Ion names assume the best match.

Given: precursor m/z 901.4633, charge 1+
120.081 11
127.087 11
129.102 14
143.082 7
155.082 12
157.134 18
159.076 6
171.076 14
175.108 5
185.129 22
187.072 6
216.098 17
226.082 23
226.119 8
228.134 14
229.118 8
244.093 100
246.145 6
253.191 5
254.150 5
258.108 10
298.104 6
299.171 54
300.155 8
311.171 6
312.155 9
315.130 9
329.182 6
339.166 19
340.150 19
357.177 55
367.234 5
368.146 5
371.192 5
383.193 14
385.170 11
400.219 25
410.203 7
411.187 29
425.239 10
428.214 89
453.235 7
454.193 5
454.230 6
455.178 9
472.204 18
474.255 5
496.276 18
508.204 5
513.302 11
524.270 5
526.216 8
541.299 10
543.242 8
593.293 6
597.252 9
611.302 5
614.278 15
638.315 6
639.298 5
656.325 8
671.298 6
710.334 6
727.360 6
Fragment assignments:
mz,ion
175.108,y2
246.145,y3
474.255,y5
185.129,b2
299.171,b3
428.214,b4
541.299,b5
656.325,b6
727.360,b7
228.134,y3-H2O
410.203,b4-H2O
411.187,b4-NH3
524.270,b5-NH3
638.315,b6-H2O
639.298,b6-NH3
710.334,b7-NH3
157.134,a2
400.219,a4
513.302,a5
244.093,int. DAG
300.155,int. IDA
339.166,int. LNE-H2O
357.177,int. LNE
472.204,int. NEID
Best match: ALNEIDAGV, 98%
Modifications: none; Molecular formula: C38H64N10O15; Precursor mass error: +0.8 ppm; Explained intensity: 59%; Order taken from the database: A1-L2, G8-V9

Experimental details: Sample: Homo sapiens. Experimental condition: extract: HLA-I bound peptides (immunoprecipitation). Enzyme: none (no digestion step). Recorded with HCD fragmentation (instrument: Orbitrap Fusion Lumos).